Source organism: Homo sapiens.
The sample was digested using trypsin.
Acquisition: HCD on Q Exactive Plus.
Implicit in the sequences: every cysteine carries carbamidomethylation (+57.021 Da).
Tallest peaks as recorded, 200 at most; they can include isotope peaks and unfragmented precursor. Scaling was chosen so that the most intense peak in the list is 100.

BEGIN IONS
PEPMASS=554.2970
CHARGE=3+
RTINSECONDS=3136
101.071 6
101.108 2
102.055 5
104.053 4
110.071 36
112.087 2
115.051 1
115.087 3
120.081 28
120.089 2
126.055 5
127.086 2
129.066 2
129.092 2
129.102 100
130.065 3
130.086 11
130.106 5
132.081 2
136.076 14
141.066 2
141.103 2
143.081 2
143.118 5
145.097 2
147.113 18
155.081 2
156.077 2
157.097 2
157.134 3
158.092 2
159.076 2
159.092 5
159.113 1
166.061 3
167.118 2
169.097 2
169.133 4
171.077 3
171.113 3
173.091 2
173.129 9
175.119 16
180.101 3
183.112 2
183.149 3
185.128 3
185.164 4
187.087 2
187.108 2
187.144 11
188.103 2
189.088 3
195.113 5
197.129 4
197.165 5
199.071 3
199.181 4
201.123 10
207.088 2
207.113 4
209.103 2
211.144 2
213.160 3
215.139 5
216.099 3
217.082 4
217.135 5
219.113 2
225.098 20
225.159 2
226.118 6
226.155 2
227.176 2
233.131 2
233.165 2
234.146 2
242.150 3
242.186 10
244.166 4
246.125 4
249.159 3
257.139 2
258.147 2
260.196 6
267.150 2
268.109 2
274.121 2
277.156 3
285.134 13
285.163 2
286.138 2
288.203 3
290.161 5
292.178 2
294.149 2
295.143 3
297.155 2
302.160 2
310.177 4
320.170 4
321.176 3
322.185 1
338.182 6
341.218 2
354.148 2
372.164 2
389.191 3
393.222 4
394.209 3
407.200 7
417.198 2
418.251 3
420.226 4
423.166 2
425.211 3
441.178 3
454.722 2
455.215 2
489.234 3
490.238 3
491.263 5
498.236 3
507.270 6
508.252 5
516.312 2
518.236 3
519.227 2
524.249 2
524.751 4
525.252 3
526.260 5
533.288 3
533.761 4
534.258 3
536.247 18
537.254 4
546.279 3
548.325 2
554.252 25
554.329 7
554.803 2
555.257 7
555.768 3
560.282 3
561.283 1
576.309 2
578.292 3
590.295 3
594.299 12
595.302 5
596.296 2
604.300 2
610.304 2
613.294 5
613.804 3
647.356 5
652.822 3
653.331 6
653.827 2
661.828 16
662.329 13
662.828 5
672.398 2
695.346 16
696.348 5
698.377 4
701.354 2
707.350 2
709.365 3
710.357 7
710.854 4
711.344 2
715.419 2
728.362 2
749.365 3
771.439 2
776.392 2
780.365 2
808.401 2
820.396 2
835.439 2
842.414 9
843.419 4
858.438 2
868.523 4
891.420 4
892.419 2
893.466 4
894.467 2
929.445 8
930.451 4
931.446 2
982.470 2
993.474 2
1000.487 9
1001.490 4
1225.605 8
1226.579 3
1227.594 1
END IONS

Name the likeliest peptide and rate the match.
{"LKPPPQASFTSNAFR": "near certain"}

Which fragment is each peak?
101.071 imm(Q), 101.108 imm(K), 112.087 imm(R-NH3), 120.081 imm(F), 158.092 y1-NH3, 175.119 y1, 225.159 b2-NH3, 242.186 b2, 297.155 int. PQA, 322.185 y2, 393.222 y3, 394.209 int. PPQA, 420.226 int. PPPQ, 490.238 y4-NH3, 491.263 int. PPPQA, 507.270 y4, 516.312 b5-NH3, 578.292 int. PPPQAS, 594.299 y5, 595.302 y5 iso1, 604.300 y11-H2O++, 613.294 y11++, 652.822 y12-H2O++, 661.828 y12++, 662.329 y12++ iso1, 662.828 y12++ iso2, 695.346 y6, 696.348 y6 iso1, 701.354 y13-H2O++, 710.357 y13++, 710.854 y13++ iso1, 715.419 b7-NH3, 842.414 y7, 843.419 y7 iso1, 929.445 y8, 930.451 y8 iso1, 982.470 y9-H2O, 1000.487 y9, 1001.490 y9 iso1, 1225.605 y11

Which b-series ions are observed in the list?
b2.

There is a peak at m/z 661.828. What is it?
The ion observed at m/z 661.828 is y12++. It represents the last 12 residues (PPQASFTSNAFR), charge 2+.

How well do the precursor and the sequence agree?
Calculated m/z: 554.2984; error: -2.5 ppm.